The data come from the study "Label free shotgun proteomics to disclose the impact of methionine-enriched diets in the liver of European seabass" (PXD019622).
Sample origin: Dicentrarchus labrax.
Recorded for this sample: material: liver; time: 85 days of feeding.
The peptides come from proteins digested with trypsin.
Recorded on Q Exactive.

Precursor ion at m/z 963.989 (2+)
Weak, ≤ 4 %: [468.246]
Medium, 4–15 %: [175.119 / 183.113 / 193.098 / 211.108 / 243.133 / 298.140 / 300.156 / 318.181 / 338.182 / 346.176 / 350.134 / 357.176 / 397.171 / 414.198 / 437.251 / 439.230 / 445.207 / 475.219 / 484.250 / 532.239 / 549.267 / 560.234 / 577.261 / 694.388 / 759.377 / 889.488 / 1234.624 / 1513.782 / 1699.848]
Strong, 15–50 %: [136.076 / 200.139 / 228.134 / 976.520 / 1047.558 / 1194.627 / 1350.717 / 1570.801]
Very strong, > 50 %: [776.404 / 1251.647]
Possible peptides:
1. NLEGYVGFASLPNQVYR	99%
Modifications: none | Molecular formula: C88H131N23O26 | Intensity explained: 90% | Cleavages seen: 13 of 16 | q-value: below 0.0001 | Precursor neutral mass: 1925.963 Da
Fragment annotation: 175.119 (y(1) +R) | 338.182 (y(2) +Y) | 437.251 (y(3) +V) | 776.404 (y(6) +PNQ) | 889.488 (y(7) +L) | 976.520 (y(8) +S) | 1047.558 (y(9) +A) | 1194.627 (y(10) +F) | 1251.647 (y(11) +G) | 1350.717 (y(12) +V) | 1513.782 (y(13) +Y) | 1570.801 (y(14) +G) | 1699.848 (y(15) +E) | 228.134 (b(2) +NL) | 357.176 (b(3) +E) | 414.198 (b(4) +G) | 577.261 (b(5) +Y) | 759.377 (y(6)-NH3) | 1234.624 (y(11)-NH3) | 211.108 (b(2)-NH3) | 397.171 (b(4)-NH3) | 560.234 (b(5)-NH3) | 200.139 (a(2)) | 549.267 (a(5)) | 243.133 (internal LE) | 300.156 (internal LEG) | 350.134 (internal EGY) | 439.230 (internal PNQV) | 136.076 (immonium Y)